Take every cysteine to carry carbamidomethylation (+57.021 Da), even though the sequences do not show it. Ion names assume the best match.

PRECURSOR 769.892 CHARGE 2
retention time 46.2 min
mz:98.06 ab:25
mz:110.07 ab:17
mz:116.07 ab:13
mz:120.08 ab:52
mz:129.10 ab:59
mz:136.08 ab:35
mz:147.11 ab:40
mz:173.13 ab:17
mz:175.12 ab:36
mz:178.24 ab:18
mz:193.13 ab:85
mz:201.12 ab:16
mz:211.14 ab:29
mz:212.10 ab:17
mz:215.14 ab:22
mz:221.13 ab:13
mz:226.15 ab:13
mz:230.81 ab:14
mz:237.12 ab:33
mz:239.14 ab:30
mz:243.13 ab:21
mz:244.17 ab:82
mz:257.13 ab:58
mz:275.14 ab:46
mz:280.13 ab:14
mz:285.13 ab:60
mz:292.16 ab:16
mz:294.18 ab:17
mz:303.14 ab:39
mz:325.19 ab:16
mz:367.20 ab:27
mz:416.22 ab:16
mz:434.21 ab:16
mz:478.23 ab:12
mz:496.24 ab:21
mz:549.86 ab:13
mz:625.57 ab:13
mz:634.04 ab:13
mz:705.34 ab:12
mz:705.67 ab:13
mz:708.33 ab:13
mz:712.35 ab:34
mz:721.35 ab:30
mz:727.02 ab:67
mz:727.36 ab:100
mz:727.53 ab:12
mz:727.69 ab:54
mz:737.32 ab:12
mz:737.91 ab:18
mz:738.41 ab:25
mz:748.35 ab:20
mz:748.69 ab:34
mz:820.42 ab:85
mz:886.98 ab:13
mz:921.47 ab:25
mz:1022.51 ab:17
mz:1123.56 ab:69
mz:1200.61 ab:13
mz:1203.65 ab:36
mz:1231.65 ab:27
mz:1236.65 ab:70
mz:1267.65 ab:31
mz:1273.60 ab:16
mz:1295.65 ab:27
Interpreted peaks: y1 +K = 147.11 | y3 +GY = 367.20 | y4 +E = 496.24 | y7 +PNI = 820.42 | y8 +T = 921.47 | y9 +T = 1022.51 | y10 +T = 1123.56 | y11 +L = 1236.65 | b2 +(+42.01)-M(+15.99)I = 303.14 | b3 +L = 416.22 | y1-H2O = 129.10 | y2-H2O = 292.16 | y4-H2O = 478.23 | b2-CH4SO = 239.14 | b2-H2O = 285.13 | a2 = 275.14 | int PNI = 325.19 | Imm-Y = 136.08
Call: (+42.01)-M(+15.99)ILTTTPNIEGYK 0.99
Mods: acetylation on the N-terminus and oxidation on M1
Elemental formula: C68H111N15O23S
Calculated mass: 1537.7698 Da
Intensity explained: 35%
Backbone bonds with an ion: 8 of 12
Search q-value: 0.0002
Measured neutral mass: 1537.769 Da
Residues whose order the peaks leave open: M1-I2, P7-I9, G11-Y12

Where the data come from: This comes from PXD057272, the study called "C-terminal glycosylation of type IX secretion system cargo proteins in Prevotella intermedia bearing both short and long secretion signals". This one is from Prevotella intermedia ATCC 25611 = DSM 20706. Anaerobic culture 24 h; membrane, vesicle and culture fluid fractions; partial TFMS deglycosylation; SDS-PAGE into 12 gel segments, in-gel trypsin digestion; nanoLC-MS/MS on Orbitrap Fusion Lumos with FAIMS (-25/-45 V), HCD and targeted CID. Sample conditions: strain: ATCC 25611; medium: brain-heart infusion and tryptic soy broth with hemin, vitamin K and cysteine; time: 24 h growth. The proteins were cleaved with trypsin. The spectra were recorded on Orbitrap Fusion Lumos.